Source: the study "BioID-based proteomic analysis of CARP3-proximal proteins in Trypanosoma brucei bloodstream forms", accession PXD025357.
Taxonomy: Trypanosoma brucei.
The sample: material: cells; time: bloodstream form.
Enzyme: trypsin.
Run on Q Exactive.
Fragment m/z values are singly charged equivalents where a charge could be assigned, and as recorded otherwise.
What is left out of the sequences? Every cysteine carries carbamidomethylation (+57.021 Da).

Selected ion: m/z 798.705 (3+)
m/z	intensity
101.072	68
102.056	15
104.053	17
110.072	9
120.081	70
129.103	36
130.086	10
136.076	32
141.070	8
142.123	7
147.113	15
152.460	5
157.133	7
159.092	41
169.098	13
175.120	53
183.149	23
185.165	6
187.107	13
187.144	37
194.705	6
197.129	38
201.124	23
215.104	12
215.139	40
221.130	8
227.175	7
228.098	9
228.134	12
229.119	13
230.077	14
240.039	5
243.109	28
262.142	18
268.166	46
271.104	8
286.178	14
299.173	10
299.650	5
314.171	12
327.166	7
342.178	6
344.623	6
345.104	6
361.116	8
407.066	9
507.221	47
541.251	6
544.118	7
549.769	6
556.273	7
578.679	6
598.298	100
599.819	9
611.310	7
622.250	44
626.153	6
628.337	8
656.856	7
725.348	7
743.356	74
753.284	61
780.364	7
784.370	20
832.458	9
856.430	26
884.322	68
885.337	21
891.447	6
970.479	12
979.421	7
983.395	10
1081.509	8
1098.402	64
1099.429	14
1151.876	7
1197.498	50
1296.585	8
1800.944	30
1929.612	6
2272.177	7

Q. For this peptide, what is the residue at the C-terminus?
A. Lysine (K).

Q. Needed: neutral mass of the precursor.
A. 2393.093 Da. Working: subtract the proton mass 1.00728 from the m/z, then multiply by 3.

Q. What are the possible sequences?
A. ITALNDDINQVVDVMMDNMDK
Match confidence: 99%
Next best: none

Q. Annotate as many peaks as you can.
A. {"101.072": "Q immonium", "104.053": "M immonium", "129.103": "y1-H2O", "130.086": "y1-NH3", "147.113": "y1", "187.107": "int. VD-CO", "187.144": "a2", "197.129": "b2-H2O", "201.124": "int. DI-CO", "215.104": "int. VD", "215.139": "b2", "228.134": "int. LN", "229.119": "int. DI", "230.077": "int. ND", "243.109": "int. NQ", "262.142": "y2", "268.166": "b3-H2O", "286.178": "b3", "299.173": "int. ALN", "314.171": "int. VVD", "342.178": "int. NQV", "345.104": "int. NDD", "361.116": "int. MDN", "507.221": "y4", "611.310": "b6-NH3", "622.250": "y5", "628.337": "b6", "725.348": "b7-H2O", "743.356": "b7", "753.284": "y6", "856.430": "b8", "884.322": "y7", "970.479": "b9", "983.395": "y8", "1081.509": "b10-NH3", "1197.498": "y10", "1296.585": "y11"}

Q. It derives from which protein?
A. Vesicle-associated membrane protein, putative (Tb05.6E7.260, Q57UB0), residues 124 to 144.